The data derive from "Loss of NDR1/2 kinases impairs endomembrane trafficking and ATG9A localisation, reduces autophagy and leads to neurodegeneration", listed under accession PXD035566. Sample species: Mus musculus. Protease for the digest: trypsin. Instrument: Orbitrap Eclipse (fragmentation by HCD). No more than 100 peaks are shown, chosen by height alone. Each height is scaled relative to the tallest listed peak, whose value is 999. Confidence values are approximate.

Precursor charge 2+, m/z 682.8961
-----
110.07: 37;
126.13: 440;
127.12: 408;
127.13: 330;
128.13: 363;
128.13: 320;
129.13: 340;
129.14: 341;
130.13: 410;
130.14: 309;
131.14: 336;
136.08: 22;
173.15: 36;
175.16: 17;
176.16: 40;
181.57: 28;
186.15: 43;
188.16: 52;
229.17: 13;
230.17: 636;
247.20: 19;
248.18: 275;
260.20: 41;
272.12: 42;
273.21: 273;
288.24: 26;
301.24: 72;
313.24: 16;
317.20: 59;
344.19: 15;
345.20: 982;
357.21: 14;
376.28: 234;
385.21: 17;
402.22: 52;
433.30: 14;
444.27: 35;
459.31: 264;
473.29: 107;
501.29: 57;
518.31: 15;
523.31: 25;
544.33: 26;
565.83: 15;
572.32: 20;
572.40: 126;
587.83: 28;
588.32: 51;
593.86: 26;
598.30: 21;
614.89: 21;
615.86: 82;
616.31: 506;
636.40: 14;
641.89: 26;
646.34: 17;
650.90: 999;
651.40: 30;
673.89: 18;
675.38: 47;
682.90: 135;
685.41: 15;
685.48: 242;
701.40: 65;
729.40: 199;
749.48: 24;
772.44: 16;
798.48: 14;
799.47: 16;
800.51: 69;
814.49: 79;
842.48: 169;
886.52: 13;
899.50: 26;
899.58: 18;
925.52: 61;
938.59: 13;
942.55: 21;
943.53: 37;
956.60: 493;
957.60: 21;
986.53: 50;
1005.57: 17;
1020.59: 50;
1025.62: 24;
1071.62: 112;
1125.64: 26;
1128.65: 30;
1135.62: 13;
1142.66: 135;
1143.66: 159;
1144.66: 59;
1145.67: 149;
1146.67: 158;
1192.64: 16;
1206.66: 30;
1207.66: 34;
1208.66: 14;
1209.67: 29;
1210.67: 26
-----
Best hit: [+229.1629]-N[+0.9840]GVDLLM[+15.9949]K[+229.1629] (99%)
Formula: C54[13C]8H107N11[15N]2O18S | Matched intensity: 78% | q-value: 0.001 | Source protein: Actin-related protein 2/3 complex subunit 5 (Arpc5, Q9CPW4) | Taxon: Mus musculus | Observed mass: 1363.778 Da | Order not fixed by the main ion series: none
Annotated peaks:
126.13 reporter
127.12 reporter
127.13 reporter
128.13 reporter
128.13 reporter
129.13 reporter
129.14 reporter
130.13 reporter
130.14 reporter
131.14 reporter
230.17 tag ion
272.12 GVD internal
317.20 a1
345.20 b1
376.28 y1
385.21 GVDL internal
402.22 b2
459.31 y2-CH4SO
473.29 a3
501.29 b3
523.31 y2
572.40 y3-CH4SO
588.32 a4
598.30 b4-H2O
616.31 b4
636.40 y3
650.90 prec-CH4SO++
651.40 prec-CH4SO++ 13C
673.89 prec-H2O++
682.90 prec++
685.48 y4-CH4SO
701.40 a5
729.40 b5
749.48 y4
800.51 y5-CH4SO
814.49 a6
842.48 b6
899.58 y6-CH4SO
925.52 b7-CH4SO
956.60 y7-CH4SO
957.60 y7-CH4SO 13C
1020.59 y7